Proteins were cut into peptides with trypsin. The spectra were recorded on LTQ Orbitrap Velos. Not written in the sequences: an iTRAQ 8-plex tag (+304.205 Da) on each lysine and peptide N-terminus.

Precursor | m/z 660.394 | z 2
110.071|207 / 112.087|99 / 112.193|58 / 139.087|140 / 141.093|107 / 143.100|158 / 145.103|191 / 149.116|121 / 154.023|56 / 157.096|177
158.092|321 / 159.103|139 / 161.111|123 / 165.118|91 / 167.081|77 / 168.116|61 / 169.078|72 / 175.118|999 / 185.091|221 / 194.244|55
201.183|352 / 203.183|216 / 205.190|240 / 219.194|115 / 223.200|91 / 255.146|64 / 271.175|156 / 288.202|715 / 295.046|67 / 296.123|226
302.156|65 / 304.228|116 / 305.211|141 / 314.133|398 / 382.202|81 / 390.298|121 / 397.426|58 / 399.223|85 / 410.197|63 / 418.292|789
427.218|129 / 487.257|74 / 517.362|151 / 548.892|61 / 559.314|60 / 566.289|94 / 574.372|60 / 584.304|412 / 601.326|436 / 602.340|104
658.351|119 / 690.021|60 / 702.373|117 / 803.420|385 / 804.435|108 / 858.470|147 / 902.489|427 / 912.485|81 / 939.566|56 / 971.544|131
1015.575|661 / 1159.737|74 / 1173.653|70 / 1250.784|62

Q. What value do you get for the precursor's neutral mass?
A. 1318.773 Da; that is (m/z − 1.00728) times 2.

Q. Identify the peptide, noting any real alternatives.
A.
#1 LVTTPSELR: 99%

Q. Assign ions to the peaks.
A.
m/z 112.087: imm(R-17)
m/z 157.096: internal PS-28
m/z 158.092: y1-17
m/z 167.081: internal PS-18
m/z 175.118: y1
m/z 185.091: internal PS
m/z 271.175: y2-17
m/z 288.202: y2
m/z 296.123: internal PSE-18
m/z 305.211: whole tag
m/z 314.133: internal PSE
m/z 390.298: a1
m/z 399.223: internal VTTP
m/z 418.292: b1
m/z 427.218: internal PSEL
m/z 517.362: b2
m/z 584.304: y5-17
m/z 601.326: y5
m/z 702.373: y6
m/z 803.420: y7
m/z 902.489: y8

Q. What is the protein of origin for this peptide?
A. Acyl-coenzyme A dehydrogenase (PHATRDRAFT_11014, B7FTR6), residues 658 to 666.